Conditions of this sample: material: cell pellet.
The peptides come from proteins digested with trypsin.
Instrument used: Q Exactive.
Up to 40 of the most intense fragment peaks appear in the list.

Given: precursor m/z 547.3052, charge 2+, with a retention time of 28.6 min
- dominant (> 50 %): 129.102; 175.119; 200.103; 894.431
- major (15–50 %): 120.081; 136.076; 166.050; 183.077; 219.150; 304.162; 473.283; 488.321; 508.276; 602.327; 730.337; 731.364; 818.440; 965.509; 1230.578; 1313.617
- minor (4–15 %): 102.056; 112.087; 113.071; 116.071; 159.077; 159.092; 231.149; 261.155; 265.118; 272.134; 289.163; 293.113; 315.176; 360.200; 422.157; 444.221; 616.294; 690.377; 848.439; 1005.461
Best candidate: KFQSDVTIR
Confidence in the match: 99%
Modifications: none
Calculated mass: 1092.5928 Da
Matched intensity: 25%
Backbone bonds with an ion: 5 of 8
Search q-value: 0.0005
From protein: Phosphocarrier protein HPr (ptsH, A0A0B7GVE2)
Protein positions: 28-36
Order not fixed by the main ion series: S4-D5, V6-I8
Peak assignments:
| m/z | ion |
|---|---|
| 112.087 | imm R-NH3 |
| 120.081 | imm F |
| 175.119 | y1 |
| 488.321 | y4 |
| 690.377 | y6 |
| 818.440 | y7 |
| 965.509 | y8 |
Probably mixed in: AQYEEIANR/2 at m/z 547.27, with b2 200.103, y2 289.163, y3 360.200, y4 473.283, y5 602.327, y7 894.431